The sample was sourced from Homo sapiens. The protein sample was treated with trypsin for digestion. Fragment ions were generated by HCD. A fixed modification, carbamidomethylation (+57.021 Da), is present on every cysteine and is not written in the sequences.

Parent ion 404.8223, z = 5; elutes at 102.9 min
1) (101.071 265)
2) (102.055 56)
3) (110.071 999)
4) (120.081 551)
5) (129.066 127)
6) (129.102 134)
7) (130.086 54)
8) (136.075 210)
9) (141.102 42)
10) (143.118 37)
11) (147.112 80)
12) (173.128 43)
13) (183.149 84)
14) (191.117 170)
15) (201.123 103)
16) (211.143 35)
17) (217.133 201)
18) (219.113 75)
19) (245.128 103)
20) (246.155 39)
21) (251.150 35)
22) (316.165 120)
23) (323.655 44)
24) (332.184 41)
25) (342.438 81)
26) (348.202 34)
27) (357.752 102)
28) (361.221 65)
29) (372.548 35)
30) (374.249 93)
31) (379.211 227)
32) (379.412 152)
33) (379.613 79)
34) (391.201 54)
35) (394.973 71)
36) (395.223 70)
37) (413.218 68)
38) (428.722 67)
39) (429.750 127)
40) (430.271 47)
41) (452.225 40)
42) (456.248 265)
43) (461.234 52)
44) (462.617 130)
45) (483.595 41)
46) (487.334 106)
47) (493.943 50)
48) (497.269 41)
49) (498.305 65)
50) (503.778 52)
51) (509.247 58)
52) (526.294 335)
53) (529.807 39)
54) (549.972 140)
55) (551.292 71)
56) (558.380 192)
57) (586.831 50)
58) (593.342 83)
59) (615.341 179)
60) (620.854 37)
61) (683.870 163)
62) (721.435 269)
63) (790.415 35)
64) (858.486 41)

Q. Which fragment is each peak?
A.
147.112 y1
374.249 y3
487.334 y4
721.435 y6
361.221 y6++
858.486 y7
429.750 y7++
529.807 y9++
372.548 y10+++
586.831 y11++
615.341 y12++
683.870 y13++
456.248 y13+++
493.943 y14+++
526.294 y15+++
549.972 y16+++
379.211 y18^5
129.066 b2
129.102 y1-H2O
130.086 y1-NH3
101.071 a2
173.128 internal SL-CO
183.149 internal PL-CO
191.117 internal FA-CO
201.123 internal SL
211.143 internal PL
217.133 internal PF-CO
219.113 internal FA
245.128 internal PF
251.150 internal LH
316.165 internal APF
348.202 internal PLH
413.218 internal PFAP
110.071 H immonium
120.081 F immonium
136.075 Y immonium
379.412 y18^5 iso1
379.613 y18^5 iso2

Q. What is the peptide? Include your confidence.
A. GAPFAPLHGGGSLHYALARK, 0.99